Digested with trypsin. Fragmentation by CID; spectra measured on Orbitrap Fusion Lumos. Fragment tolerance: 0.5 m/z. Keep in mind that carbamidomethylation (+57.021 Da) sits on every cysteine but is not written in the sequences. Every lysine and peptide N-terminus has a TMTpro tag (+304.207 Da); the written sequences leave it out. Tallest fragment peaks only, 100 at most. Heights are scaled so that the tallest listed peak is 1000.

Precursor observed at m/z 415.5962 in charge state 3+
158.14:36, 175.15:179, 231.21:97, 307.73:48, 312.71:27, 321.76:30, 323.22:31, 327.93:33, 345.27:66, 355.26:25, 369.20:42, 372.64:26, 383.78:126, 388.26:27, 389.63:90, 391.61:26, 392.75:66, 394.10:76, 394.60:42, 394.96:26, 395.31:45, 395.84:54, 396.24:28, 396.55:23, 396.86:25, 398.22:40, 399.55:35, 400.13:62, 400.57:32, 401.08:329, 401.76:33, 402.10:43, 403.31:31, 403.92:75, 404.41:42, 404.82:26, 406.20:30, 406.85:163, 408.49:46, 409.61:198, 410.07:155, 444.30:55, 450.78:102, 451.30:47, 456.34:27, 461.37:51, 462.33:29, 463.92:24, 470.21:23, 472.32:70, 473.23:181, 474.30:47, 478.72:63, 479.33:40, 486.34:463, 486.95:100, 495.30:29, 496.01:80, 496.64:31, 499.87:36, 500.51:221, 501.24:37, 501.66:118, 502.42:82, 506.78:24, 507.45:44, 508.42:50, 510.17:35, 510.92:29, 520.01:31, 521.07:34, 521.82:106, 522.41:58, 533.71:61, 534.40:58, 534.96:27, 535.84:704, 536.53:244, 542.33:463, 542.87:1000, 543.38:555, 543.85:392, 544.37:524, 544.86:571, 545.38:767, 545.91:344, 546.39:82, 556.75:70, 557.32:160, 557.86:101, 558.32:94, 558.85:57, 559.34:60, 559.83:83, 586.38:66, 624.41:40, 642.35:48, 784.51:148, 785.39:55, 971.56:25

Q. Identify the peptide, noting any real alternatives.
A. RPTLQAVR
Estimated probability: 99%

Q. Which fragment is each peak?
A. 175.15: y1, 231.21: b1++, 345.27: y3, 383.78: y7-H2O++, 409.61: precursor-H2O+++, 450.78: b5++, 461.37: b1, 473.23: y4, 474.30: y4 13C, 486.34: b6++, 535.84: b7++, 586.38: y5, 784.51: y7, 785.39: y7 13C, 971.56: b6

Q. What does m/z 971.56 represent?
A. m/z 971.56 represents b6, namely the first 6 residues (RPTLQA), charge 1+.